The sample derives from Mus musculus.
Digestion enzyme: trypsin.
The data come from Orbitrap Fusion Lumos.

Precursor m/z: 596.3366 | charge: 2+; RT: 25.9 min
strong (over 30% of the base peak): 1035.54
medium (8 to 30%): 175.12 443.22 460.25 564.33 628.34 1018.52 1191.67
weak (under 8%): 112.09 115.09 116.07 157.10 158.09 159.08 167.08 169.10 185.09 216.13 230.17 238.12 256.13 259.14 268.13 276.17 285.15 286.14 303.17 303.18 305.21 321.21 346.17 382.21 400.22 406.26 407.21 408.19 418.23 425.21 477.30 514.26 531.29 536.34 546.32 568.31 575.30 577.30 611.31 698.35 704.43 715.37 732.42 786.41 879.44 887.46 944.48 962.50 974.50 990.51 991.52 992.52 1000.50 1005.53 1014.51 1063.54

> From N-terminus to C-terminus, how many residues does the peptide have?
A total of 9 residues.

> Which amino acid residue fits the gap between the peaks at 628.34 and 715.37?
Here the gap is 87.03, a match for serine (S) with its residue mass of 87.03.

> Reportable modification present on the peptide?
Yes, as follows: a TMTpro tag on the N-terminus.

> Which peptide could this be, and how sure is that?
[TMTpro]-TASPAPSTR
Match confidence: near certain, 99%
Not ruled out: -

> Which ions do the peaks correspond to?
[(112.09, "imm R-NH3"), (158.09, "y1-NH3"), (175.12, "y1"), (238.12, "int ASP-H2O"), (256.13, "int ASP"), (259.14, "y2-NH3"), (268.13, "int PST-H2O"), (276.17, "y2"), (286.14, "int PST"), (305.21, "cleaved tag"), (346.17, "y3-NH3"), (406.26, "b1"), (443.22, "y4-NH3"), (460.25, "y4"), (477.30, "b2"), (514.26, "y5-NH3"), (531.29, "y5"), (536.34, "a3"), (546.32, "b3-H2O"), (564.33, "b3"), (611.31, "y6-NH3"), (628.34, "y6"), (698.35, "y7-NH3"), (704.43, "a5"), (715.37, "y7"), (732.42, "b5"), (786.41, "y8"), (1191.67, "precursor")]

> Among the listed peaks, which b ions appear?
b1, b2, b3 and b5.